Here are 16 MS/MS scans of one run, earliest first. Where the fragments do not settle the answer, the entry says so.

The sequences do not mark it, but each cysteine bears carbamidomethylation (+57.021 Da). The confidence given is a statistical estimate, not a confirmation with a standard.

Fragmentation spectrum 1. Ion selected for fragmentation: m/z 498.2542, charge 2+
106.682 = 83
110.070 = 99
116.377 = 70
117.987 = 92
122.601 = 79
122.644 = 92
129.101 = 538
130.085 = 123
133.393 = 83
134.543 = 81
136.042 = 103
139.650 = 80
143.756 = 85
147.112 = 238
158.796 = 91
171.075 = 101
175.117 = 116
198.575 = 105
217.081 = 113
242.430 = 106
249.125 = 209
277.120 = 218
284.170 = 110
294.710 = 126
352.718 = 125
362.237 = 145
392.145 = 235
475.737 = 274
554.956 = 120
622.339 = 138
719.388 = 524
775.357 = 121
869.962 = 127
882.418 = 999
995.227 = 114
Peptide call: IM[Dioxidation]DLESKK
Certainty: fairly confident, 90%
Peak identities:
106.682 = 83 none
110.070 = 99 none
116.377 = 70 none
117.987 = 92 none
122.601 = 79 none
122.644 = 92 none
129.101 = 538 y1-H2O
130.085 = 123 y1-NH3
133.393 = 83 none
134.543 = 81 none
136.042 = 103 none
139.650 = 80 none
143.756 = 85 none
147.112 = 238 y1
158.796 = 91 none
171.075 = 101 none
175.117 = 116 none
198.575 = 105 none
217.081 = 113 internal-ES
242.430 = 106 none
249.125 = 209 a2
277.120 = 218 b2
284.170 = 110 none
294.710 = 126 none
352.718 = 125 none
362.237 = 145 y3
392.145 = 235 b3
475.737 = 274 none
554.956 = 120 none
622.339 = 138 none
719.388 = 524 y6
775.357 = 121 none
869.962 = 127 none
882.418 = 999 y7
995.227 = 114 none

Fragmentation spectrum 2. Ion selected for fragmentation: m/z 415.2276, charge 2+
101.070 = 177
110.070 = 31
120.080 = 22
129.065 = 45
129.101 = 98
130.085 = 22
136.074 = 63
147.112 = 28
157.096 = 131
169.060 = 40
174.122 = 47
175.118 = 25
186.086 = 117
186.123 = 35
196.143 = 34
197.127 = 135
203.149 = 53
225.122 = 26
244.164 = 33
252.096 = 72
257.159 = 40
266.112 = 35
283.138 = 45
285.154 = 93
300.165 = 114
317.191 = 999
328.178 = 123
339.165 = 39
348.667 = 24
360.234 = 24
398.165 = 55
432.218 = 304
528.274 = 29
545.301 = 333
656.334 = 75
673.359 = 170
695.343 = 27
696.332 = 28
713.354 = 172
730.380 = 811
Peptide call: VGQIDNR[Dimethyl]
Certainty: fairly confident, 90%
Peak identities:
101.070 = 177 imm. Q
110.070 = 31 none
120.080 = 22 none
129.065 = 45 none
129.101 = 98 a2
130.085 = 22 none
136.074 = 63 none
147.112 = 28 none
157.096 = 131 b2
169.060 = 40 none
174.122 = 47 none
175.118 = 25 none
186.086 = 117 internal-GQ
186.123 = 35 y1-NH3
196.143 = 34 none
197.127 = 135 none
203.149 = 53 y1
225.122 = 26 none
244.164 = 33 none
252.096 = 72 none
257.159 = 40 a3
266.112 = 35 none
283.138 = 45 none
285.154 = 93 b3
300.165 = 114 y2-NH3
317.191 = 999 y2
328.178 = 123 y5-H2O(2+)
339.165 = 39 none
348.667 = 24 none
360.234 = 24 none
398.165 = 55 none
432.218 = 304 y3
528.274 = 29 y4-NH3
545.301 = 333 y4
656.334 = 75 y5-NH3
673.359 = 170 y5
695.343 = 27 none
696.332 = 28 none
713.354 = 172 y6-NH3
730.380 = 811 y6

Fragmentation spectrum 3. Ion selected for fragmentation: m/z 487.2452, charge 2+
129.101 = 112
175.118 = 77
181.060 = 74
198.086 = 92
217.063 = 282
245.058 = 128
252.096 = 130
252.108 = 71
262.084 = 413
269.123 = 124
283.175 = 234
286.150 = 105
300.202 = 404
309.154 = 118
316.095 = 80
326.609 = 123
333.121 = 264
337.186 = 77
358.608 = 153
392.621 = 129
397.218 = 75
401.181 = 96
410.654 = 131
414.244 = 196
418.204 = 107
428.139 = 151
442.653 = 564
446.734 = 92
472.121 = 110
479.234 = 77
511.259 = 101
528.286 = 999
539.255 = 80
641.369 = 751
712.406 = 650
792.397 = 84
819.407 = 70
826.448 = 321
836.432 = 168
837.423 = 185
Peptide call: M[Oxidation]NAINNPR[Dimethyl]
Certainty: leaning, 65%
Peak identities:
129.101 = 112 none
175.118 = 77 none
181.060 = 74 none
198.086 = 92 b2-CH4SO
217.063 = 282 none
245.058 = 128 b2-NH3
252.096 = 130 none
252.108 = 71 none
262.084 = 413 b2
269.123 = 124 b3-CH4SO
283.175 = 234 y2-NH3
286.150 = 105 none
300.202 = 404 y2
309.154 = 118 none
316.095 = 80 b3-NH3
326.609 = 123 none
333.121 = 264 b3
337.186 = 77 none
358.608 = 153 none
392.621 = 129 none
397.218 = 75 y3-NH3
401.181 = 96 none
410.654 = 131 none
414.244 = 196 y3
418.204 = 107 none
428.139 = 151 none
442.653 = 564 none
446.734 = 92 none
472.121 = 110 none
479.234 = 77 none
511.259 = 101 y4-NH3
528.286 = 999 y4
539.255 = 80 none
641.369 = 751 y5
712.406 = 650 y6
792.397 = 84 none
819.407 = 70 none
826.448 = 321 y7
836.432 = 168 none
837.423 = 185 none

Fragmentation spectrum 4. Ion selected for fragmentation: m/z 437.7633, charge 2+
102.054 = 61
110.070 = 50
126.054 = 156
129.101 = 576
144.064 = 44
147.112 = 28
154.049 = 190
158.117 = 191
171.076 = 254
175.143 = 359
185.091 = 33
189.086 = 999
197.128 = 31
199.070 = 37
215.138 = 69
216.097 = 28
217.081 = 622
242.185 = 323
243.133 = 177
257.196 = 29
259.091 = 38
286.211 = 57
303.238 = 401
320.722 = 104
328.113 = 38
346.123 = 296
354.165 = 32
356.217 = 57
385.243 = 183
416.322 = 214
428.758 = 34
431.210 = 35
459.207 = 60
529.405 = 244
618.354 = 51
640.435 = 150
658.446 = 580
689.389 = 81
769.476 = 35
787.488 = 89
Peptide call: SEEILKK[Dimethyl]
Certainty: tentative, 50%
Also possible: SEEILK[Dimethyl]K - tentative, 40%
Peak identities, taking the likeliest candidate:
102.054 = 61 imm. E
110.070 = 50 none
126.054 = 156 none
129.101 = 576 none
144.064 = 44 none
147.112 = 28 none
154.049 = 190 none
158.117 = 191 y1-NH3
171.076 = 254 none
175.143 = 359 y1
185.091 = 33 none
189.086 = 999 a2
197.128 = 31 none
199.070 = 37 b2-H2O
215.138 = 69 internal-EI-CO
216.097 = 28 none
217.081 = 622 b2
242.185 = 323 internal-LK
243.133 = 177 internal-EI
257.196 = 29 none
259.091 = 38 internal-EE
286.211 = 57 y2-NH3
303.238 = 401 y2
320.722 = 104 y5-H2O(2+)
328.113 = 38 b3-H2O
346.123 = 296 b3
354.165 = 32 none
356.217 = 57 internal-EIL
385.243 = 183 y6-H2O(2+)
416.322 = 214 y3
428.758 = 34 parent-H2O(2+)
431.210 = 35 a4
459.207 = 60 b4
529.405 = 244 y4
618.354 = 51 none
640.435 = 150 y5-H2O
658.446 = 580 y5
689.389 = 81 none
769.476 = 35 y6-H2O
787.488 = 89 y6

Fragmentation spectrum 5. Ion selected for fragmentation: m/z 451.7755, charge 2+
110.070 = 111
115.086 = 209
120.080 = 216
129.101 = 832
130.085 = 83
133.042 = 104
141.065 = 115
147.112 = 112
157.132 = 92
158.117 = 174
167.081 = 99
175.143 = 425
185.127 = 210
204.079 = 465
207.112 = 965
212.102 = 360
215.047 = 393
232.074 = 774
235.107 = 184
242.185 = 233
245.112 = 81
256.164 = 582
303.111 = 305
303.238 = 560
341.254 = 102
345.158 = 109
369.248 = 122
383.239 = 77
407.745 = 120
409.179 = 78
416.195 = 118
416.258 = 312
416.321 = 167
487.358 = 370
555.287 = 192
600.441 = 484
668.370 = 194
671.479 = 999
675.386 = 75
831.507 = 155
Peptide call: ACALALK[Dimethyl]K
Certainty: tentative, 45%
Also possible: ACALALKK[Dimethyl] - tentative, 40%
Peak identities, taking the likeliest candidate:
110.070 = 111 none
115.086 = 209 none
120.080 = 216 none
129.101 = 832 y1-H2O
130.085 = 83 y1-NH3
133.042 = 104 imm. C(cam)
141.065 = 115 none
147.112 = 112 y1
157.132 = 92 internal-AL-CO
158.117 = 174 none
167.081 = 99 none
175.143 = 425 none
185.127 = 210 internal-AL
204.079 = 465 a2
207.112 = 965 none
212.102 = 360 none
215.047 = 393 none
232.074 = 774 b2
235.107 = 184 none
242.185 = 233 none
245.112 = 81 none
256.164 = 582 internal-ALA
303.111 = 305 b3
303.238 = 560 y2
341.254 = 102 internal-ALK[Dimethyl]
345.158 = 109 internal-CAL
369.248 = 122 internal-ALAL
383.239 = 77 none
407.745 = 120 y7-NH3(2+)
409.179 = 78 none
416.195 = 118 b4
416.258 = 312 y7(2+)
416.321 = 167 y3
487.358 = 370 y4
555.287 = 192 none
600.441 = 484 y5
668.370 = 194 none
671.479 = 999 y6
675.386 = 75 none
831.507 = 155 y7

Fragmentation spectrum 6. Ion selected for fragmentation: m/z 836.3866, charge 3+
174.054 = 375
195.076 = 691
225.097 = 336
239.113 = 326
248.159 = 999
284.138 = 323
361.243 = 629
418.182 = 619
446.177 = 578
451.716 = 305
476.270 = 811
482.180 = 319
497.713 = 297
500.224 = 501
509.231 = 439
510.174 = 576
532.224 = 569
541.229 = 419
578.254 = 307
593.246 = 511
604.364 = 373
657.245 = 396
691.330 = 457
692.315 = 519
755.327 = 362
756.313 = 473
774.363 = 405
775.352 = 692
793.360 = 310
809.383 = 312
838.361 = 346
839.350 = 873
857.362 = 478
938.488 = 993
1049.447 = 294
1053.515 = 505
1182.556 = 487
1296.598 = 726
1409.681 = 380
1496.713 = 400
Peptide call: QM[Oxidation]GGHFVTHSLNEDGSW[Trp->Kynurenin]KDLTK
Certainty: leaning, 75%
Also possible: QMGGH[Oxidation]FVTHSLNEDGSW[Trp->Kynurenin]KDLTK - doubtful, 5%
Peak identities, taking the likeliest candidate:
174.054 = 375 none
195.076 = 691 none
225.097 = 336 internal-HS
239.113 = 326 internal-TH
248.159 = 999 y2
284.138 = 323 none
361.243 = 629 y3
418.182 = 619 none
446.177 = 578 none
451.716 = 305 none
476.270 = 811 y4
482.180 = 319 none
497.713 = 297 b9-NH3(2+)
500.224 = 501 none
509.231 = 439 none
510.174 = 576 b5-NH3
532.224 = 569 none
541.229 = 419 b10-NH3(2+)
578.254 = 307 none
593.246 = 511 none
604.364 = 373 y5
657.245 = 396 b6-NH3
691.330 = 457 none
692.315 = 519 none
755.327 = 362 b7-H2O
756.313 = 473 b7-NH3
774.363 = 405 none
775.352 = 692 none
793.360 = 310 none
809.383 = 312 none
838.361 = 346 none
839.350 = 873 none
857.362 = 478 b16(2+)
938.488 = 993 y8
1049.447 = 294 none
1053.515 = 505 y9
1182.556 = 487 y10
1296.598 = 726 y11
1409.681 = 380 y12
1496.713 = 400 y13

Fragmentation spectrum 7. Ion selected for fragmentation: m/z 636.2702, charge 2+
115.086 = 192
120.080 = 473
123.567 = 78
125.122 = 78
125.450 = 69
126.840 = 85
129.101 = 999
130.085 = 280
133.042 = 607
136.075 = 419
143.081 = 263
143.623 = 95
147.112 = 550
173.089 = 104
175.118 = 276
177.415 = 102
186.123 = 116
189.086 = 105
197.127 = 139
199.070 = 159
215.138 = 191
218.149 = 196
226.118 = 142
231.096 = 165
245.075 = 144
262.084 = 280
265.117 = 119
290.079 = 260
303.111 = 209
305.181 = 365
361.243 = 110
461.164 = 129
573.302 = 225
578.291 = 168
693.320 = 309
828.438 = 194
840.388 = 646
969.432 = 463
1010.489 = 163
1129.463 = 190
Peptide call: AACEFDCISAK
Certainty: confident, 99%
Peak identities:
115.086 = 192 a2
120.080 = 473 imm. F
123.567 = 78 none
125.122 = 78 none
125.450 = 69 none
126.840 = 85 none
129.101 = 999 y1-H2O
130.085 = 280 y1-NH3
133.042 = 607 imm. C(cam)
136.075 = 419 none
143.081 = 263 b2
143.623 = 95 none
147.112 = 550 y1
173.089 = 104 none
175.118 = 276 none
177.415 = 102 none
186.123 = 116 none
189.086 = 105 none
197.127 = 139 none
199.070 = 159 none
215.138 = 191 none
218.149 = 196 y2
226.118 = 142 none
231.096 = 165 none
245.075 = 144 none
262.084 = 280 internal-CE-CO
265.117 = 119 none
290.079 = 260 internal-CE
303.111 = 209 b3
305.181 = 365 y3
361.243 = 110 none
461.164 = 129 none
573.302 = 225 none
578.291 = 168 y5
693.320 = 309 y6
828.438 = 194 none
840.388 = 646 y7
969.432 = 463 y8
1010.489 = 163 none
1129.463 = 190 y9

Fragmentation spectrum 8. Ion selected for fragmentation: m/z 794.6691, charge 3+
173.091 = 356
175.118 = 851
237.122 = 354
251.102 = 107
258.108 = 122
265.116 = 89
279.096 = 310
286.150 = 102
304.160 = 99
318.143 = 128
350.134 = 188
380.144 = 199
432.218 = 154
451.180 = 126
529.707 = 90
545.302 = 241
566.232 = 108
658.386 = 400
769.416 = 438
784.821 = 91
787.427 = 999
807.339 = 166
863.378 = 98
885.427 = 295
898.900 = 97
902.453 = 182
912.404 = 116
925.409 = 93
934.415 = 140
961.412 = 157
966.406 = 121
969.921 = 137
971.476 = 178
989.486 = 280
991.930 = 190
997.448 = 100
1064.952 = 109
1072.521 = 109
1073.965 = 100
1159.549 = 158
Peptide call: ATYDAAIAENTSM[Oxidation]SDELIQER + a calcium ion in place of two protons (+37.947 Da) (site open)
Certainty: fairly confident, 90%
Peak identities:
173.091 = 356 b2
175.118 = 851 y1
237.122 = 354 internal-TY-CO
251.102 = 107 internal-YD-CO
258.108 = 122 internal-QE
265.116 = 89 internal-TY
279.096 = 310 internal-YD
286.150 = 102 y2-H2O
304.160 = 99 y2
318.143 = 128 b3-H2O
350.134 = 188 internal-YDA
380.144 = 199 internal-TYD
432.218 = 154 y3
451.180 = 126 b4
529.707 = 90 none
545.302 = 241 y4
566.232 = 108 none
658.386 = 400 y5
769.416 = 438 y6-H2O
784.821 = 91 none
787.427 = 999 y6
807.339 = 166 none
863.378 = 98 none
885.427 = 295 y7-NH3
898.900 = 97 none
902.453 = 182 y7
912.404 = 116 none
925.409 = 93 none
934.415 = 140 y17-CH4SO(2+)
961.412 = 157 none
966.406 = 121 y17(2+)
969.921 = 137 none
971.476 = 178 y8-H2O
989.486 = 280 y8
991.930 = 190 none
997.448 = 100 none
1064.952 = 109 none
1072.521 = 109 y9-CH4SO
1073.965 = 100 none
1159.549 = 158 y10-CH4SO

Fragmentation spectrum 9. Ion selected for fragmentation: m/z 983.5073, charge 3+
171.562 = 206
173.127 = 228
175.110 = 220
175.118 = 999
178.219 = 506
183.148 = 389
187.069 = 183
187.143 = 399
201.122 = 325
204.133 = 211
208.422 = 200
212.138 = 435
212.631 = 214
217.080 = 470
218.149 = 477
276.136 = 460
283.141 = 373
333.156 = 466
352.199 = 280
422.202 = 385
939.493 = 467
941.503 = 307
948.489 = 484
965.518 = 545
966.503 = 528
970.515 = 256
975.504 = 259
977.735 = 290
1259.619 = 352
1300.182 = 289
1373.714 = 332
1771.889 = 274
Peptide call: M[Oxidation]KGPISQFIEKHYLHFNSASLVDAAK selected as M+1
Certainty: tentative, 60%
Peak identities:
171.562 = 206 none
173.127 = 228 none
175.110 = 220 none
175.118 = 999 none
178.219 = 506 none
183.148 = 389 none
187.069 = 183 none
187.143 = 399 none
201.122 = 325 y2-NH3
204.133 = 211 none
208.422 = 200 none
212.138 = 435 b2-CH4SO
212.631 = 214 none
217.080 = 470 none
218.149 = 477 y2
276.136 = 460 b2
283.141 = 373 none
333.156 = 466 b3
352.199 = 280 y7(2+)
422.202 = 385 none
939.493 = 467 none
941.503 = 307 none
948.489 = 484 none
965.518 = 545 none
966.503 = 528 none
970.515 = 256 none
975.504 = 259 y10
977.735 = 290 none
1259.619 = 352 y12
1300.182 = 289 none
1373.714 = 332 none
1771.889 = 274 none

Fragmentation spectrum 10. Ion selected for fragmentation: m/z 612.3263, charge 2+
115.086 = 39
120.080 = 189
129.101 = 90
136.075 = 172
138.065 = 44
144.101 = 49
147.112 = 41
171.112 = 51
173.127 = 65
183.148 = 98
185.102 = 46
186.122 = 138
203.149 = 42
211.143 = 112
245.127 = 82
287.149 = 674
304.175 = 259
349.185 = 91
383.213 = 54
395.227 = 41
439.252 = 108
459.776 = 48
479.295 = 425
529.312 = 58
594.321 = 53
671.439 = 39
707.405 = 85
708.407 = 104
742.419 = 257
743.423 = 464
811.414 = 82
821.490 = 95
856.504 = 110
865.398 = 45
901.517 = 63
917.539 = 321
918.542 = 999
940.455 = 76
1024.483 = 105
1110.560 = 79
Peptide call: IGLETSN[Deamidated]ITFK
Certainty: fairly confident, 85%
Peak identities:
115.086 = 39 none
120.080 = 189 imm. F
129.101 = 90 y1-H2O
136.075 = 172 none
138.065 = 44 none
144.101 = 49 none
147.112 = 41 y1
171.112 = 51 b2
173.127 = 65 none
183.148 = 98 none
185.102 = 46 none
186.122 = 138 none
203.149 = 42 none
211.143 = 112 none
245.127 = 82 none
287.149 = 674 none
304.175 = 259 none
349.185 = 91 none
383.213 = 54 none
395.227 = 41 y3
439.252 = 108 none
459.776 = 48 none
479.295 = 425 none
529.312 = 58 none
594.321 = 53 none
671.439 = 39 none
707.405 = 85 none
708.407 = 104 none
742.419 = 257 none
743.423 = 464 none
811.414 = 82 y7
821.490 = 95 none
856.504 = 110 none
865.398 = 45 none
901.517 = 63 none
917.539 = 321 none
918.542 = 999 none
940.455 = 76 y8
1024.483 = 105 none
1110.560 = 79 y10

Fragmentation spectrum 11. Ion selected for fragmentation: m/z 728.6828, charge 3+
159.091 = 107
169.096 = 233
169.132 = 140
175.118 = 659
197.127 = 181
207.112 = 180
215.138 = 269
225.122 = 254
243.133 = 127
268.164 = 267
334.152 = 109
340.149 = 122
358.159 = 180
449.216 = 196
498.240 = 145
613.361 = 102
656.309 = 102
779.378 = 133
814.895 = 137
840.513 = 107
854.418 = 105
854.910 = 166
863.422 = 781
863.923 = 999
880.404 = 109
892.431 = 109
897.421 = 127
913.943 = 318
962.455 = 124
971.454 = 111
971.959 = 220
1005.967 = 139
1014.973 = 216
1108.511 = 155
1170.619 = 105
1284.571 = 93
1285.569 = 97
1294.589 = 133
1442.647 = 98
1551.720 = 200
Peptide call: [Acetyl]-LSDTPAVFWLDENRAHDR
Certainty: fairly confident, 90%
Peak identities:
159.091 = 107 imm. W
169.096 = 233 internal-PA
169.132 = 140 none
175.118 = 659 y1
197.127 = 181 none
207.112 = 180 none
215.138 = 269 a2
225.122 = 254 b2-H2O
243.133 = 127 b2
268.164 = 267 internal-PAV
334.152 = 109 internal-FW
340.149 = 122 b3-H2O
358.159 = 180 b3
449.216 = 196 y7(2+)
498.240 = 145 y4
613.361 = 102 none
656.309 = 102 y10(2+)
779.378 = 133 y12(2+)
814.895 = 137 y13(2+)
840.513 = 107 none
854.418 = 105 y14-H2O(2+)
854.910 = 166 y14-NH3(2+)
863.422 = 781 y14(2+)
863.923 = 999 y14(2+) M+1
880.404 = 109 y7-NH3
892.431 = 109 none
897.421 = 127 y7
913.943 = 318 y15(2+)
962.455 = 124 y16-H2O(2+)
971.454 = 111 y16(2+)
971.959 = 220 y16(2+) M+1
1005.967 = 139 y17-H2O(2+)
1014.973 = 216 y17(2+)
1108.511 = 155 y9-NH3
1170.619 = 105 none
1284.571 = 93 none
1285.569 = 97 none
1294.589 = 133 y10-NH3
1442.647 = 98 none
1551.720 = 200 none

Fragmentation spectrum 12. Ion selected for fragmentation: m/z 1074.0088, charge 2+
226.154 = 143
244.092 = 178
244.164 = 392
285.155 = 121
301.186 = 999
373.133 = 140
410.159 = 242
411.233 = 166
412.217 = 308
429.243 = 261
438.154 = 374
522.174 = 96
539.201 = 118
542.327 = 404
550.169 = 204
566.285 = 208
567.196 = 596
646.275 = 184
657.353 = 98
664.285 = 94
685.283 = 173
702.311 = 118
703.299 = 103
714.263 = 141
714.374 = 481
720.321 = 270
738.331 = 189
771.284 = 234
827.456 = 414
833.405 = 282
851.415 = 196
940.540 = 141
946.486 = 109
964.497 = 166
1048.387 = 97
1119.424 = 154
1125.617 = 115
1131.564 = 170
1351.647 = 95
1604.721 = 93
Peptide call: GLNEEFGYTTAILGDLQGPK and an aluminium ion in place of three protons (+23.958 Da), position not fixed by the fragments
Certainty: fairly confident, 90%
Peak identities:
226.154 = 143 y2-H2O
244.092 = 178 none
244.164 = 392 y2
285.155 = 121 b3
301.186 = 999 y3
373.133 = 140 none
410.159 = 242 a4
411.233 = 166 y4-H2O
412.217 = 308 y4-NH3
429.243 = 261 y4
438.154 = 374 b4
522.174 = 96 none
539.201 = 118 a5
542.327 = 404 y5
550.169 = 204 b5-NH3
566.285 = 208 none
567.196 = 596 b5
646.275 = 184 none
657.353 = 98 y6
664.285 = 94 none
685.283 = 173 none
702.311 = 118 none
703.299 = 103 none
714.263 = 141 b6
714.374 = 481 y7
720.321 = 270 none
738.331 = 189 none
771.284 = 234 b7
827.456 = 414 y8
833.405 = 282 none
851.415 = 196 none
940.540 = 141 y9
946.486 = 109 none
964.497 = 166 none
1048.387 = 97 none
1119.424 = 154 b10-NH3
1125.617 = 115 none
1131.564 = 170 none
1351.647 = 95 none
1604.721 = 93 none

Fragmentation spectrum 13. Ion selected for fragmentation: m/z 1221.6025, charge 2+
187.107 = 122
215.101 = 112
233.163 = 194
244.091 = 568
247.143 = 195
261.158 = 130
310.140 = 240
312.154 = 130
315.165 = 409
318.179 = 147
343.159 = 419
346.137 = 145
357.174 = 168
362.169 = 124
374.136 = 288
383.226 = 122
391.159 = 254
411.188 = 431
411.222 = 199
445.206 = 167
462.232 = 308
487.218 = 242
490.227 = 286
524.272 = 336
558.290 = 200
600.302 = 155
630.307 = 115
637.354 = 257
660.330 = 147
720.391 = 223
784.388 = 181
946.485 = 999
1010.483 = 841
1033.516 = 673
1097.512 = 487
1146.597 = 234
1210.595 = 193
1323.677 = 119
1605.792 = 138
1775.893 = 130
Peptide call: GADVFIGLSSGDILSPEM[Oxidation]LLTM[Dioxidation]K
Certainty: fairly confident, 85%
Peak identities:
187.107 = 122 internal-DV-CO
215.101 = 112 internal-DV
233.163 = 194 internal-FI-CO
244.091 = 568 b3
247.143 = 195 internal-VF
261.158 = 130 internal-FI
310.140 = 240 y2
312.154 = 130 none
315.165 = 409 a4
318.179 = 147 internal-FIG
343.159 = 419 b4
346.137 = 145 none
357.174 = 168 none
362.169 = 124 internal-DVF
374.136 = 288 internal-PEM[Oxidation]
383.226 = 122 none
391.159 = 254 none
411.188 = 431 y3
411.222 = 199 none
445.206 = 167 none
462.232 = 308 a5
487.218 = 242 internal-PEM[Oxidation]L
490.227 = 286 b5
524.272 = 336 y4
558.290 = 200 none
600.302 = 155 internal-PEM[Oxidation]LL
630.307 = 115 none
637.354 = 257 y5
660.330 = 147 b7
720.391 = 223 y6-CH4SO
784.388 = 181 y6
946.485 = 999 y8-CH4SO
1010.483 = 841 y8
1033.516 = 673 y9-CH4SO
1097.512 = 487 y9
1146.597 = 234 y10-CH4SO
1210.595 = 193 y10
1323.677 = 119 y11
1605.792 = 138 y15-CH4SO
1775.893 = 130 y17-CH4SO

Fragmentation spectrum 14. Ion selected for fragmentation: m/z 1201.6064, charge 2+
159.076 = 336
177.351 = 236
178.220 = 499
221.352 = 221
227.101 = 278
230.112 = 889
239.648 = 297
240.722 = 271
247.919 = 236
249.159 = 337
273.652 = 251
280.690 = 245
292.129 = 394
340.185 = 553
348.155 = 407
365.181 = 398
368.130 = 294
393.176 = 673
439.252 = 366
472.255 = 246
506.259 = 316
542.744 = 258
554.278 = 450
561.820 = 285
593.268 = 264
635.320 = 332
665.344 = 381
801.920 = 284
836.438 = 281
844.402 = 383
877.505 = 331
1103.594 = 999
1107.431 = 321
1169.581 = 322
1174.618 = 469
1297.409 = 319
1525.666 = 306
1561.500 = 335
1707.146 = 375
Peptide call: not identified

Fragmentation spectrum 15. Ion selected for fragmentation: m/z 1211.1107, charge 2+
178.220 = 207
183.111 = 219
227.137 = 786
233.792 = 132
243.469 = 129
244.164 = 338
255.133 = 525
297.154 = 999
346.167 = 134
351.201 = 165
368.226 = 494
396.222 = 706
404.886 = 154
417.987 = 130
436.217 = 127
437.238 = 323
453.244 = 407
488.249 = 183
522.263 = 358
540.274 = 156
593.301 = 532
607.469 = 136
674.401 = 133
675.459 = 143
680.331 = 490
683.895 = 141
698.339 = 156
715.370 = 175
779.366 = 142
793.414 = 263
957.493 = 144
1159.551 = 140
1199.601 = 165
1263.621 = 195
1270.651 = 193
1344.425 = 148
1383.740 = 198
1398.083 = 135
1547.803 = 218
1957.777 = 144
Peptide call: [Delta:H(2)C(2)]-VGNVGSASIYLALEELM[Oxidation]NSGNLK
Certainty: tentative, 40%
Peak identities:
178.220 = 207 none
183.111 = 219 b2
227.137 = 786 none
233.792 = 132 none
243.469 = 129 none
244.164 = 338 none
255.133 = 525 none
297.154 = 999 b3
346.167 = 134 none
351.201 = 165 none
368.226 = 494 a4
396.222 = 706 b4
404.886 = 154 none
417.987 = 130 none
436.217 = 127 b5-NH3
437.238 = 323 none
453.244 = 407 b5
488.249 = 183 none
522.263 = 358 b6-H2O
540.274 = 156 b6
593.301 = 532 b7-H2O
607.469 = 136 none
674.401 = 133 none
675.459 = 143 none
680.331 = 490 b8-H2O
683.895 = 141 none
698.339 = 156 b8
715.370 = 175 y13-H2O(2+)
779.366 = 142 y7
793.414 = 263 b9-H2O
957.493 = 144 y9-CH4SO
1159.551 = 140 none
1199.601 = 165 none
1263.621 = 195 y11
1270.651 = 193 y12-CH4SO
1344.425 = 148 none
1383.740 = 198 y13-CH4SO
1398.083 = 135 none
1547.803 = 218 none
1957.777 = 144 none

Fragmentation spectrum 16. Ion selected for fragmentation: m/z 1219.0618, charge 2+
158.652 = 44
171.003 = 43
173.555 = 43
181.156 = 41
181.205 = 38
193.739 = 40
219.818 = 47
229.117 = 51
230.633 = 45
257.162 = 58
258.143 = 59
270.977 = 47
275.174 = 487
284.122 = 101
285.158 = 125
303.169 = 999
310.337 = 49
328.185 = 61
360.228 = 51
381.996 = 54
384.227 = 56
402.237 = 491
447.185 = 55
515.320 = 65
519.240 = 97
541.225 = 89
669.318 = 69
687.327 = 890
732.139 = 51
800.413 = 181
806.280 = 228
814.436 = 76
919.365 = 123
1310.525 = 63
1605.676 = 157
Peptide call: [Acetyl]-IFVIDTTPFSDDEDLPADEQK
Certainty: tentative, 40%
Peak identities:
158.652 = 44 none
171.003 = 43 none
173.555 = 43 none
181.156 = 41 none
181.205 = 38 none
193.739 = 40 none
219.818 = 47 none
229.117 = 51 internal-ID
230.633 = 45 none
257.162 = 58 y2-H2O
258.143 = 59 y2-NH3
270.977 = 47 none
275.174 = 487 y2
284.122 = 101 internal-PAD
285.158 = 125 b2-H2O
303.169 = 999 b2
310.337 = 49 none
328.185 = 61 internal-VID
360.228 = 51 internal-FVI
381.996 = 54 none
384.227 = 56 b3-H2O
402.237 = 491 b3
447.185 = 55 internal-PFSD
515.320 = 65 b4
519.240 = 97 y4
541.225 = 89 internal-PADEQ
669.318 = 69 y6-H2O
687.327 = 890 y6
732.139 = 51 none
800.413 = 181 y7
806.280 = 228 none
814.436 = 76 b7-H2O
919.365 = 123 none
1310.525 = 63 none
1605.676 = 157 y14

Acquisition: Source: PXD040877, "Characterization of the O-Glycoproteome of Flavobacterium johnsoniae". Species sampled: Flavobacterium johnsoniae UW101. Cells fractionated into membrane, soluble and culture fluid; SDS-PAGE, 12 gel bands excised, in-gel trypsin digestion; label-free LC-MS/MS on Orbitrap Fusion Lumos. The sample: strain: UW101; material: soluble fraction; extract: SDS-PAGE gel bands, trypsin digest. The protease here was trypsin. Data were collected on Orbitrap Fusion Lumos.